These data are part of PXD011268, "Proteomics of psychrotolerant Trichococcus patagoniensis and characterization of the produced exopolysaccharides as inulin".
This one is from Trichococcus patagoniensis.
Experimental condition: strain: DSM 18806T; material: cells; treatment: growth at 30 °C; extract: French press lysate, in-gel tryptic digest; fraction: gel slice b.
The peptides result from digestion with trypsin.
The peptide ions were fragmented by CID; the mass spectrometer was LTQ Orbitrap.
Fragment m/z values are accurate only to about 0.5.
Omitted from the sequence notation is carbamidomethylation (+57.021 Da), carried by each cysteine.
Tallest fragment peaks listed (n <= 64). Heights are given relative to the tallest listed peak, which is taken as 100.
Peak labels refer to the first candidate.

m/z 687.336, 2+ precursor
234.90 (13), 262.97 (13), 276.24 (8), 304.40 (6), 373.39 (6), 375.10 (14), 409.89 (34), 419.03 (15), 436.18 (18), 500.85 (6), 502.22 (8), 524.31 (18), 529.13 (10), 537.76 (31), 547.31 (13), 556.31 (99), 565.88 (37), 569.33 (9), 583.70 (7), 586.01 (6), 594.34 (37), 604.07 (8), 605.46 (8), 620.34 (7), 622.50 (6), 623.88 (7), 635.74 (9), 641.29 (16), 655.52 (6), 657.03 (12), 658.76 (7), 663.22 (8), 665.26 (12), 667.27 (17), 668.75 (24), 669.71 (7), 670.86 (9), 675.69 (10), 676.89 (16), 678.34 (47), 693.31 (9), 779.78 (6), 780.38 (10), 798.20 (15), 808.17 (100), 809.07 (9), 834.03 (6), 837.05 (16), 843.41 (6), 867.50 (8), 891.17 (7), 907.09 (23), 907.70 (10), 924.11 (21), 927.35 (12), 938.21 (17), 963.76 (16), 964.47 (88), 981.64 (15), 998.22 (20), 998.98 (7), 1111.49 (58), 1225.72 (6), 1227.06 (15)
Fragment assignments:
808.17  y8+
556.31  y11++
964.47  y10+
1111.49  y11+
678.34  precursor-H2O++
594.34  y6+
565.88  b5+
409.89  b3+
907.09  y9+
436.18  y4+
938.21  b9+
837.05  b8+
419.03  y4-NH3+
262.97  b2+
234.90  a2+
780.38  b7+
809.07  y8+ isotope
693.31  y7+
663.22  b6-H2O+
Potential peptides:
* YVM(ox)GVDVGTTSTK, 0.99
Modifications: oxidation on M3 | Formula: C58H96N14O22S | Monoisotopic mass: 1372.6544 Da | Explained intensity: 57% | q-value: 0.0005 | Protein match: Gluconate kinase (FGGY family) (C8U37_12330, A0A2T5IBQ5) | Position in protein: 5-17 | Measured neutral mass: 1372.657 Da | Residues the ladder does not order: Y1-V2, T10-K13